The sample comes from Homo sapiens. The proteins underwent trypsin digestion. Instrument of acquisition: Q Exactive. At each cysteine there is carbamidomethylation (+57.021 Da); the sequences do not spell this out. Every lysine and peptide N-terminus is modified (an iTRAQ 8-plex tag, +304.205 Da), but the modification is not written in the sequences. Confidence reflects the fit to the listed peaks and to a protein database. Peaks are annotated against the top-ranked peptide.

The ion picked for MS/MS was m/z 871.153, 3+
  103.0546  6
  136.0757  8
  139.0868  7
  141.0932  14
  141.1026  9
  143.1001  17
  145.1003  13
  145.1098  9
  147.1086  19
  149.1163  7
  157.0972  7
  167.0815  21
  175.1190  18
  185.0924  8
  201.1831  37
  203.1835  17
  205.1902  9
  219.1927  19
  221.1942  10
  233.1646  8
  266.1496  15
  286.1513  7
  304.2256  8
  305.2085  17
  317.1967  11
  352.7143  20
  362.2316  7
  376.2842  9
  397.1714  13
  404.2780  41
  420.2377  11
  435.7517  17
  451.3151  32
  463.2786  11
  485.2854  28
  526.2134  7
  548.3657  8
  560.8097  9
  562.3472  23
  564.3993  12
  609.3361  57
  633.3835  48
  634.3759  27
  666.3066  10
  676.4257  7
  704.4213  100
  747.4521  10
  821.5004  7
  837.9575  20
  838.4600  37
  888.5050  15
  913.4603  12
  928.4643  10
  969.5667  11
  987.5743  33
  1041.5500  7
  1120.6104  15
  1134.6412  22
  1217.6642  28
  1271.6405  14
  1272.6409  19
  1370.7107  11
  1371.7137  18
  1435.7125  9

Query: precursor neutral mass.
2610.437 Da [(m/z − 1.00728) × 3].

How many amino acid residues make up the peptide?
Length: 19 residues.

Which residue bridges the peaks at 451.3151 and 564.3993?
Gap 113.0842: leucine or isoleucine (L/I), residue mass 113.0841.

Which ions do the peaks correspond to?
451.3151 y1 +K, 564.3993 y2 +L, 821.5004 y4 +EQ, 1120.6104 y7 +PSD, 560.8097 y7^2+, 1217.6642 y8 +P, 609.3361 y8^2+, 362.2316 b1 +G, 463.2786 b2 +T, 562.3472 b3 +V, 633.3835 b4 +A, 704.4213 b5 +A, 888.5050 b7 +PS, 987.5743 b8 +V, 1134.6412 b9 +F, 969.5667 b8-H2O, 676.4257 a5, 397.1714 PPSD internal, 526.2134 PPSDE internal, 305.2085 cleaved tag

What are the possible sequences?
GTVAAPSVFIFPPSDEQLK
Conf.: 99%

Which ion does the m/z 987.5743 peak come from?
m/z 987.5743: b8, the first 8 residues (GTVAAPSV), charge 1+.

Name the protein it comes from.
Immunoglobulin kappa light chain (P0DOX7), residues 108 to 126.